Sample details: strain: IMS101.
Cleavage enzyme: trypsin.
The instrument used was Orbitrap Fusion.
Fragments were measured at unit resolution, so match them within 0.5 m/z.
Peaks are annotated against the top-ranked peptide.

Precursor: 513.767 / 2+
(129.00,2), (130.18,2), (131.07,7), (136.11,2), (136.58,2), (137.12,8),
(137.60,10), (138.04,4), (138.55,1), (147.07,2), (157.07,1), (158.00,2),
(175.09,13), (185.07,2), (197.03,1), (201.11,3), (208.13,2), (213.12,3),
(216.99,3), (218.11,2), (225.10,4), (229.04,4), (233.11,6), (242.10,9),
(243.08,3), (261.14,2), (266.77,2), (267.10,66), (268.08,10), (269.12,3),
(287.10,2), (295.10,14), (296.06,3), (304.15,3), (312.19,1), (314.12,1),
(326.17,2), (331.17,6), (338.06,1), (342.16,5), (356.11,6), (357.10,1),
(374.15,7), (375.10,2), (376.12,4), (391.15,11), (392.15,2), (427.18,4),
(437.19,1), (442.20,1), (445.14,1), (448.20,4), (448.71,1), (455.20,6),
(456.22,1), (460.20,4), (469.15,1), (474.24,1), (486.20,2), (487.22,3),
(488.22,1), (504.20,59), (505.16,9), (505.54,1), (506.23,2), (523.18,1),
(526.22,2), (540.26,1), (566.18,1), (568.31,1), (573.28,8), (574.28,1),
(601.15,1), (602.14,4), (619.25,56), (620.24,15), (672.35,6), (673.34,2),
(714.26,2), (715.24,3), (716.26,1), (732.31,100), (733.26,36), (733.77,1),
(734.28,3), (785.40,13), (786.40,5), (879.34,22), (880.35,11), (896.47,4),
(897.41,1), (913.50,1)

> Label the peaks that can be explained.
732.31 y6, 267.10 a2, 504.20 y4, 619.25 y5, 733.26 y6 13C, 879.34 y7, 620.24 y5 13C, 295.10 b2, 175.09 y1, 391.15 y3, 880.35 y7 13C, 374.15 y3-NH3, 487.22 y4-NH3, 304.15 y2, 714.26 y6-H2O, 287.10 y2-NH3, 158.00 y1-NH3, 392.15 y3 13C, 375.10 y3-NH3 13C, 488.22 y4-NH3 13C

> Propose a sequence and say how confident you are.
{"FFLDISER": "firm, 99%"}

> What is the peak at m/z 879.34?
At m/z 879.34: y7, corresponding to the last 7 residues (FLDISER), charge 1+.

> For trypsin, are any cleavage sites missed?
None were missed.

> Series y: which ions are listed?
y1, y2, y3, y4, y5, y6 and y7.